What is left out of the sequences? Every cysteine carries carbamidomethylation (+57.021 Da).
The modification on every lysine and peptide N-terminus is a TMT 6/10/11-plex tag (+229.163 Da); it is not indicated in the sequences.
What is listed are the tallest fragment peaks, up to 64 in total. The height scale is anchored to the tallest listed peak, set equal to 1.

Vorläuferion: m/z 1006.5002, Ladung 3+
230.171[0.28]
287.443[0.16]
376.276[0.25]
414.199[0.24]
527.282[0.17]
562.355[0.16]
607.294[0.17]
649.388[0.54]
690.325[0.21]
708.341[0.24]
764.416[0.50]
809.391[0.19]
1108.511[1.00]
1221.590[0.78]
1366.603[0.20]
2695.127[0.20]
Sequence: DDFTTQGNLPTTNIMEFVDSWK
Confidence in the match: high
Close rivals: none
Calculated monoisotopic mass: 3016.4894 Da
Share of listed intensity explained: 89%
Backbone bonds with an ion: 9 of 21
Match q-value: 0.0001
Neutral mass: 3016.479 Da
Order not shown by the fragments: D1-F3, Q6-N8, P10-V18
Interpreted peaks:
230.171[0.28] (intact tag)
287.443[0.16] (unassigned)
376.276[0.25] (y1+)
414.199[0.24] (internal PTTN)
527.282[0.17] (internal PTTNI)
562.355[0.16] (y2+)
607.294[0.17] (b3+)
649.388[0.54] (y3+)
690.325[0.21] (b4-H2O+)
708.341[0.24] (b4+)
764.416[0.50] (y4+)
809.391[0.19] (b5+)
1108.511[1.00] (b8+)
1221.590[0.78] (b9+)
1366.603[0.20] (unassigned)
2695.127[0.20] (unassigned)

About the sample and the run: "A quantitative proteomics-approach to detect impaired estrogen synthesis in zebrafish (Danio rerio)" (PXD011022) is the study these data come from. The sample comes from Danio rerio. Experimental condition: material: liver; time: 21 days exposure. Protein digestion was performed with trypsin. Data acquired on Q Exactive.